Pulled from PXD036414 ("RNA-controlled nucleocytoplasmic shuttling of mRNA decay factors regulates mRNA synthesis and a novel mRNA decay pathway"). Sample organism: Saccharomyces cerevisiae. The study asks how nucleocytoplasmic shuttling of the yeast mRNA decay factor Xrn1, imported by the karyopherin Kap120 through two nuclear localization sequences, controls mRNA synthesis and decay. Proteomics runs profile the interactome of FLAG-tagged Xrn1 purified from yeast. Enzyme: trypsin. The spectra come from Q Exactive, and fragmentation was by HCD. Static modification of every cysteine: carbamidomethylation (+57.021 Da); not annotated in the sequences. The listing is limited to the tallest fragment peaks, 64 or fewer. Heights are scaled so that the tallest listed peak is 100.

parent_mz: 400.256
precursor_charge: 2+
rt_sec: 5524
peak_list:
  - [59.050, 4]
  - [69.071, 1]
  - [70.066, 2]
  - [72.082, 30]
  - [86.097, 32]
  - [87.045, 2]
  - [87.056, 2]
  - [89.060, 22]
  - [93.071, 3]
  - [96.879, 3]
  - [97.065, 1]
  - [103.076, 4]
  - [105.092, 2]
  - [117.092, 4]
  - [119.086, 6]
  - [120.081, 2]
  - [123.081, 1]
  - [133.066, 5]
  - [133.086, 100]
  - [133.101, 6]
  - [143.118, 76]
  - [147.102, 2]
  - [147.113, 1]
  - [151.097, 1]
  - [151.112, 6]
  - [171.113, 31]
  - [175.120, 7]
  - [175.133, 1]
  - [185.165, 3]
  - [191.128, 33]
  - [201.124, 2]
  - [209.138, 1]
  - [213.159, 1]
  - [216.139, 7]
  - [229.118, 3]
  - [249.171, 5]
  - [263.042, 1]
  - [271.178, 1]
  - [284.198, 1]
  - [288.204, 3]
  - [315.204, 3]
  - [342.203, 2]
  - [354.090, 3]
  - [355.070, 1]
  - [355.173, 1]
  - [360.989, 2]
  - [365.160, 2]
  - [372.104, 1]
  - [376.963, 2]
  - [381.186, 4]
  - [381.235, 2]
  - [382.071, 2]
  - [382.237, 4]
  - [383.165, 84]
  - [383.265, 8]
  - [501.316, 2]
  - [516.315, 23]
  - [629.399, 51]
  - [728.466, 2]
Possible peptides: {"AVLDLLR": "80%", "AVLDILR": "15%"}
Peak annotations for the first candidate:
ion	m/z
V immonium	72.082
L/I immonium	86.097
a2	143.118
b2	171.113
y1	175.120
int. VL-CO	185.165
int. LD-CO	201.124
int. VL	213.159
int. LD	229.118
y2-NH3	271.178
b3	284.198
y2	288.204
y5²⁺	315.204
int. LDL	342.203
y4	516.315
y5	629.399
y6	728.466